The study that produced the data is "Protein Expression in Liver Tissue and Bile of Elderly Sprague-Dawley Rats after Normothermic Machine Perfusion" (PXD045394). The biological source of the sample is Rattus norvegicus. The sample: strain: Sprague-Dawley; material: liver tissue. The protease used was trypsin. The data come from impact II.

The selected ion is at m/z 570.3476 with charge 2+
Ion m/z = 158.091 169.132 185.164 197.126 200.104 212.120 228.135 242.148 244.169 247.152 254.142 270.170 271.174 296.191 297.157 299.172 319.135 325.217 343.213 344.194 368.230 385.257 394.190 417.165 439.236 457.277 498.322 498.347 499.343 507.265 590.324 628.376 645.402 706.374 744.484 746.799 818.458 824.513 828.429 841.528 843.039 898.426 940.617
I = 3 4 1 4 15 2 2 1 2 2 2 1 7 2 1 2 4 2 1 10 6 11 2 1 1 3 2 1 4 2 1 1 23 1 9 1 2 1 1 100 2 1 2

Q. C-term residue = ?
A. R, that is, arginine.

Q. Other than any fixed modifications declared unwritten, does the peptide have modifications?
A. None to report.

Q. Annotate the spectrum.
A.
mz,ion
158.09,y1-NH3+
200.10,b3+
228.14,int. GAV
271.17,y2-NH3+
299.17,b4+
368.23,y3-NH3+
385.26,y3+
498.35,y4+
628.38,y5-NH3+
645.40,y5+
744.48,y6+
824.51,y7-NH3+
841.53,y7+

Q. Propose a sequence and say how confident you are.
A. AGAVPVFIPLR (confidence 0.99)

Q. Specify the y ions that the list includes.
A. y3, y4, y5, y6 and y7.

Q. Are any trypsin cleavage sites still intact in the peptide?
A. Zero missed sites.